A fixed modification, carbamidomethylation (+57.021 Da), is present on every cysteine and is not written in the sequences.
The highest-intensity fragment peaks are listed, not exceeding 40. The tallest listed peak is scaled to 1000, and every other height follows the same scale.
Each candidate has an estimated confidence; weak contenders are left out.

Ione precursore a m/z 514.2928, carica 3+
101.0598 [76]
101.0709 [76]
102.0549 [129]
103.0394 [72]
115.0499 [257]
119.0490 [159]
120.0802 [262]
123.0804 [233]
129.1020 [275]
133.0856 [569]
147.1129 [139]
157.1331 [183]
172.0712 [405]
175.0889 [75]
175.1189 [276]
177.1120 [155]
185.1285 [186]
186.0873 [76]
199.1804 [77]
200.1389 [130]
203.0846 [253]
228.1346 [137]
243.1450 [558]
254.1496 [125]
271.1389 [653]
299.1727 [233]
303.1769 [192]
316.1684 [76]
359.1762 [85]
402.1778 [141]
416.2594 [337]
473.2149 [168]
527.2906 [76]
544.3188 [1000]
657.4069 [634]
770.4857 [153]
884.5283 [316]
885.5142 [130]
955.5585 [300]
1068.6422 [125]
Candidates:
1. [+43.0058]-AGVMALANLLQIQR - almost certain
Mods: carbamylation on the N-terminus
Chemical formula: C66H117N21O19S
Calculated monoisotopic mass: 1539.8555 Da
Backbone bonds with an ion: 13 of 13
Measured neutral mass: 1539.857 Da
Stretches of unproven order: none
Peak annotations: y1+ at 175.1189, y2+ at 303.1769, y3+ at 416.2594, y4+ at 544.3188, y5+ at 657.4069, y6+ at 770.4857, y7+ at 884.5283, y8+ at 955.5585, y9+ at 1068.6422, b1+ at 115.0499, b2+ at 172.0712, b3+ at 271.1389, b4+ at 402.1778, b5+ at 473.2149, y4-NH3+ at 527.2906, a3+ at 243.1450, AL-CO internal at 157.1331, MA-CO internal at 175.0889, AL internal at 185.1285, AN internal at 186.0873, NL-CO internal at 200.1389, MA internal at 203.0846, NL internal at 228.1346, LAN internal at 299.1727, MAL internal at 316.1684, GVMA internal at 359.1762, Imm-Q at 101.0709

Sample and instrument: This sample is of Homo sapiens origin. Conditions of this sample: material: primary fallopian tube epithelial cells. Digested with trypsin. The data were collected using HCD fragmentation.